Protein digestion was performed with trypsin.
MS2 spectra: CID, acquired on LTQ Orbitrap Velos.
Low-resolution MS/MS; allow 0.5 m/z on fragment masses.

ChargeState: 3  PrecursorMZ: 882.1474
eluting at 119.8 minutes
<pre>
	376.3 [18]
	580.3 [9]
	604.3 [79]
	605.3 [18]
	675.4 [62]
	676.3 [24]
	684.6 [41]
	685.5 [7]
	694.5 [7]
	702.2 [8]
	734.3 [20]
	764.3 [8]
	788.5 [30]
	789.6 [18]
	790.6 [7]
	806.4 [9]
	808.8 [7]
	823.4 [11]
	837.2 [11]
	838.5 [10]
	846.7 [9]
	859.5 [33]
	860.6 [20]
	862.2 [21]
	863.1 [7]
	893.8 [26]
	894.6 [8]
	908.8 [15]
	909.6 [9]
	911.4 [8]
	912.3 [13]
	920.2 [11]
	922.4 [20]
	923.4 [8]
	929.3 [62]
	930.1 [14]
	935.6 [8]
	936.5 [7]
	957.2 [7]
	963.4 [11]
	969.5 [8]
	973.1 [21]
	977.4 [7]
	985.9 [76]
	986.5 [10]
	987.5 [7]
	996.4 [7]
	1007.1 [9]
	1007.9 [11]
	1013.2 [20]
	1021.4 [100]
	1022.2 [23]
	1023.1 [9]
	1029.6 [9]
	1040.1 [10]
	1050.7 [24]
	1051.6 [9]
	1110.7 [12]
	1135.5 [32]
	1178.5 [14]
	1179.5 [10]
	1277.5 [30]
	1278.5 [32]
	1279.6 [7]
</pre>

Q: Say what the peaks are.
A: 376.3 is y1, 604.3 is y2, 675.4 is y3, 788.5 is y4, 859.5 is y5, 1029.6 is y7, 684.6 is y11 2+, 734.3 is y12 2+, 862.2 is y15 2+, 996.4 is y18 2+, 1110.7 is y21 2+, 823.4 is b8, 922.4 is b9, 1178.5 is b12, 1277.5 is b13, 837.2 is b18 2+, 929.3 is b20 2+, 985.9 is b21 2+, 1021.4 is b22 2+, 1135.5 is b23 2+, 806.4 is b8-NH3, 920.2 is b20-H2O 2+, 605.3 is y2 iso1, 676.3 is y3 iso1, 789.6 is y4 iso1, 860.6 is y5 iso1, 923.4 is b9 iso1, 1179.5 is b12 iso1

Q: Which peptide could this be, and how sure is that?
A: NFYGGNGIVGAQVPLGAGIALAC[Nethylmaleimide]K[TMT6plex]
Chance of being right: 99%

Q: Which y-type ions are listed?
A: y1, y2, y3, y4, y5, y7, y11, y12, y15, y18 and y21.

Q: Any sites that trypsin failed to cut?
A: Missed cleavages: none.